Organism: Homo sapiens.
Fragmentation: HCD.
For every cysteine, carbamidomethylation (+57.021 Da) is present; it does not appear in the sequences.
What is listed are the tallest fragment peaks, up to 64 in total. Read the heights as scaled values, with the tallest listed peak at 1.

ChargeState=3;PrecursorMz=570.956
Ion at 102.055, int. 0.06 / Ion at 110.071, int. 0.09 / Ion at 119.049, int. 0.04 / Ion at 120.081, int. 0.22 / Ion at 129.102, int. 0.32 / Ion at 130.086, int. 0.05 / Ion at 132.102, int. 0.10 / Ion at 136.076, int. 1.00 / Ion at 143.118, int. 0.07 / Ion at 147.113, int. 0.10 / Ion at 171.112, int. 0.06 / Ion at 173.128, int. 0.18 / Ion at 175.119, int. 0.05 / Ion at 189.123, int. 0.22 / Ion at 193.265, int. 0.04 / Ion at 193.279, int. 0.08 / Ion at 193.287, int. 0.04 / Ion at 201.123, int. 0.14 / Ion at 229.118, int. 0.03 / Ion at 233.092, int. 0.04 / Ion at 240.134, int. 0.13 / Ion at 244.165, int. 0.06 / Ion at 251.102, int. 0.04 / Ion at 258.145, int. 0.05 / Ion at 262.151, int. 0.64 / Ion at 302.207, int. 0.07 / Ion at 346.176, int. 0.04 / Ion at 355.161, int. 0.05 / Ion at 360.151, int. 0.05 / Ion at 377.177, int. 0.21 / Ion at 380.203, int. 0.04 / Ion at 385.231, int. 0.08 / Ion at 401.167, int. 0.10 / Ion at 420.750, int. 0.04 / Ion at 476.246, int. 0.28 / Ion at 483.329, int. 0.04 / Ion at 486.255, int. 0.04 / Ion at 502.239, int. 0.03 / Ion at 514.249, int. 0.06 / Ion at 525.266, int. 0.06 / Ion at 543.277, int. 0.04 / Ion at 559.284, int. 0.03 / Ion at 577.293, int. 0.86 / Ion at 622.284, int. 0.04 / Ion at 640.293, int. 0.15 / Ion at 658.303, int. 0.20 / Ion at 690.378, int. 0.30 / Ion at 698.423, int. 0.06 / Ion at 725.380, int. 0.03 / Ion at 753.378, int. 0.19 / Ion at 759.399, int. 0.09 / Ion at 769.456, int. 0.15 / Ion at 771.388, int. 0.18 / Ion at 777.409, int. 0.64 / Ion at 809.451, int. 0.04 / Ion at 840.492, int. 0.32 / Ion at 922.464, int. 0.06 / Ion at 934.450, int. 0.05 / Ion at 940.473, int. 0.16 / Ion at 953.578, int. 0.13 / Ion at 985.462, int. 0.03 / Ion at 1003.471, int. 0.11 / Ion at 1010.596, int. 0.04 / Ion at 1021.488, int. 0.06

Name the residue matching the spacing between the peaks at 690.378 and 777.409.
That is a gap of 87.031, so it matches serine (S) (residue mass 87.032).

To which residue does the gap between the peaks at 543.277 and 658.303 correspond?
Here the gap is 115.026, a match for aspartate (D) with its residue mass of 115.027.

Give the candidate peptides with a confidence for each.
1. EKN(+0.98)GIDIYSLTVDSR (confident)

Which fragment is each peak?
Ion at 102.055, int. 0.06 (a1) / Ion at 110.071, int. 0.09 (n/a) / Ion at 119.049, int. 0.04 (n/a) / Ion at 120.081, int. 0.22 (n/a) / Ion at 129.102, int. 0.32 (n/a) / Ion at 130.086, int. 0.05 (n/a) / Ion at 132.102, int. 0.10 (n/a) / Ion at 136.076, int. 1.00 (Y immonium) / Ion at 143.118, int. 0.07 (internal-GI-CO) / Ion at 147.113, int. 0.10 (n/a) / Ion at 171.112, int. 0.06 (internal-GI) / Ion at 173.128, int. 0.18 (internal-SL-CO) / Ion at 175.119, int. 0.05 (y1) / Ion at 189.123, int. 0.22 (n/a) / Ion at 193.265, int. 0.04 (n/a) / Ion at 193.279, int. 0.08 (n/a) / Ion at 193.287, int. 0.04 (n/a) / Ion at 201.123, int. 0.14 (internal-SL) / Ion at 229.118, int. 0.03 (internal-ID) / Ion at 233.092, int. 0.04 (internal-YS-H2O) / Ion at 240.134, int. 0.13 (b2-H2O) / Ion at 244.165, int. 0.06 (n/a) / Ion at 251.102, int. 0.04 (internal-YS) / Ion at 258.145, int. 0.05 (b2) / Ion at 262.151, int. 0.64 (y2) / Ion at 302.207, int. 0.07 (n/a) / Ion at 346.176, int. 0.04 (n/a) / Ion at 355.161, int. 0.05 (b3-H2O) / Ion at 360.151, int. 0.05 (y3-NH3) / Ion at 377.177, int. 0.21 (y3) / Ion at 380.203, int. 0.04 (y7-H2O++) / Ion at 385.231, int. 0.08 (n/a) / Ion at 401.167, int. 0.10 (internal-N(+0.98)GID) / Ion at 420.750, int. 0.04 (n/a) / Ion at 476.246, int. 0.28 (y4) / Ion at 483.329, int. 0.04 (n/a) / Ion at 486.255, int. 0.04 (n/a) / Ion at 502.239, int. 0.03 (b9-H2O++) / Ion at 514.249, int. 0.06 (n/a) / Ion at 525.266, int. 0.06 (b5-H2O) / Ion at 543.277, int. 0.04 (b5) / Ion at 559.284, int. 0.03 (y5-H2O) / Ion at 577.293, int. 0.86 (y5) / Ion at 622.284, int. 0.04 (n/a) / Ion at 640.293, int. 0.15 (b6-H2O) / Ion at 658.303, int. 0.20 (b6) / Ion at 690.378, int. 0.30 (y6) / Ion at 698.423, int. 0.06 (n/a) / Ion at 725.380, int. 0.03 (n/a) / Ion at 753.378, int. 0.19 (b7-H2O) / Ion at 759.399, int. 0.09 (y7-H2O) / Ion at 769.456, int. 0.15 (n/a) / Ion at 771.388, int. 0.18 (b7) / Ion at 777.409, int. 0.64 (y7) / Ion at 809.451, int. 0.04 (n/a) / Ion at 840.492, int. 0.32 (n/a) / Ion at 922.464, int. 0.06 (y8-H2O) / Ion at 934.450, int. 0.05 (b8) / Ion at 940.473, int. 0.16 (y8) / Ion at 953.578, int. 0.13 (n/a) / Ion at 985.462, int. 0.03 (n/a) / Ion at 1003.471, int. 0.11 (b9-H2O) / Ion at 1010.596, int. 0.04 (n/a) / Ion at 1021.488, int. 0.06 (b9)

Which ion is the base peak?
You are looking at Y immonium at m/z 136.076, which corresponds to the immonium ion of tyrosine.

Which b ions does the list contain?
b2, b5, b6, b7, b8 and b9.

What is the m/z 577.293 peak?
Peak at m/z 577.293, assigned y5: the last 5 residues (TVDSR), charge 1+.